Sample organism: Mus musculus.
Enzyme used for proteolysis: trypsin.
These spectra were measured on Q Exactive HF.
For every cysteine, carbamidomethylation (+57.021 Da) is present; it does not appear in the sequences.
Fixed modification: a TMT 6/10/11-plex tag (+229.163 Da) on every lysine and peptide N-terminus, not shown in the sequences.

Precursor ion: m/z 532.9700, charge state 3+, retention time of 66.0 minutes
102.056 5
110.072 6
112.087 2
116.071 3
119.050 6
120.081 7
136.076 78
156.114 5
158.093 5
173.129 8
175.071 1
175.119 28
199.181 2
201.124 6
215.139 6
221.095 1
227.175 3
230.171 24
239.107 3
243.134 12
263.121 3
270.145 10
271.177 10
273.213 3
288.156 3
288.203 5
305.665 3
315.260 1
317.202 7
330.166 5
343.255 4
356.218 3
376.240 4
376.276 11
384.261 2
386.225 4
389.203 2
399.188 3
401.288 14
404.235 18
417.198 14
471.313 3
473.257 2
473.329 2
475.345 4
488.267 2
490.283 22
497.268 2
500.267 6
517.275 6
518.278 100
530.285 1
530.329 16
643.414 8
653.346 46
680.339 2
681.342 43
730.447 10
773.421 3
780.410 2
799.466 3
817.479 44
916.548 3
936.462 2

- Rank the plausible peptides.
  SSNYVSSLEILR - 90%

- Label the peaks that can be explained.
  175.119 -> y1; 288.203 -> y2; 401.288 -> y3; 530.329 -> y4; 643.414 -> y5; 730.447 -> y6; 817.479 -> y7; 916.548 -> y8; 317.202 -> b1; 404.235 -> b2; 518.278 -> b3; 681.342 -> b4; 780.410 -> b5; 158.093 -> y1-NH3; 271.177 -> y2-NH3; 384.261 -> y3-NH3; 799.466 -> y7-H2O; 386.225 -> b2-H2O; 500.267 -> b3-H2O; 936.462 -> b7-H2O; 376.240 -> a2; 490.283 -> a3; 653.346 -> a4; 173.129 -> internal SL-CO; 175.071 -> internal SS; 199.181 -> internal IL-CO; 201.124 -> internal SL; 215.139 -> internal LE-CO; 227.175 -> internal IL; 243.134 -> internal LE; 270.145 -> internal SSL-H2O; 288.156 -> internal SSL; 330.166 -> internal SLE; 356.218 -> internal LEI; 417.198 -> internal SSLE; 102.056 -> imm(E); 112.087 -> imm(R-NH3); 136.076 -> imm(Y); 230.171 -> cleaved tag

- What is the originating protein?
  Titin (Ttn, A2ASS6), residues 4394 to 4405.